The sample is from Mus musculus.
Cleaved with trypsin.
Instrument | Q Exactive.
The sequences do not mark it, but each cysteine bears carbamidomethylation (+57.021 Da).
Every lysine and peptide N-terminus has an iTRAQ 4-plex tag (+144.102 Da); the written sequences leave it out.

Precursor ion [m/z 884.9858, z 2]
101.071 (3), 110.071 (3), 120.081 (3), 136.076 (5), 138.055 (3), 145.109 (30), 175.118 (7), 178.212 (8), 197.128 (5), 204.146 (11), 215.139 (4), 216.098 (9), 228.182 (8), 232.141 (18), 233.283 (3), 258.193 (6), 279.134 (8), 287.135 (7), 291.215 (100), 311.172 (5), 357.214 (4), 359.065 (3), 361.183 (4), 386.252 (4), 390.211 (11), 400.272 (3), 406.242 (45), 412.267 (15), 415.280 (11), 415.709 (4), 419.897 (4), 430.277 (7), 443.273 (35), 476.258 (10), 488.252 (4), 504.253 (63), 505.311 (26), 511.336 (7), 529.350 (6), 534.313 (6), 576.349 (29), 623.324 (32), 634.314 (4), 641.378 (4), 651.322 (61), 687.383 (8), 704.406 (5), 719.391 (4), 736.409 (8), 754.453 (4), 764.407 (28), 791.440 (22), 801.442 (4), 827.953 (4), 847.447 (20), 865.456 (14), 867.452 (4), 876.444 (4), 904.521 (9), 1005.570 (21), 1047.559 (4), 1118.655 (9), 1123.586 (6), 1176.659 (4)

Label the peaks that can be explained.
101.07: immonium Q | 120.08: immonium F | 145.11: whole tag | 197.13: internal-LT-H2O | 204.15: a1 | 215.14: internal-LT | 216.10: internal-SQ | 232.14: b1 | 287.14: internal-SQA | 291.22: y1 | 390.21: b3 | 406.24: y2 | 476.26: a4 | 504.25: b4 | 505.31: y3 | 576.35: y4 | 623.32: a5 | 651.32: b5 | 687.38: y5-NH3 | 704.41: y5 | 736.41: a6 | 764.41: b6 | 791.44: y6 | 847.45: b7-H2O | 865.46: b7 | 904.52: y7 | 1005.57: y8 | 1047.56: b9-H2O | 1118.66: y9

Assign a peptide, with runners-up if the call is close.
STGNFLTLSQAVDK
Confidence in the match: 0.99

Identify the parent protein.
Leucine--tRNA ligase, cytoplasmic (Lars1, Q8BMJ2), residues 722 to 735.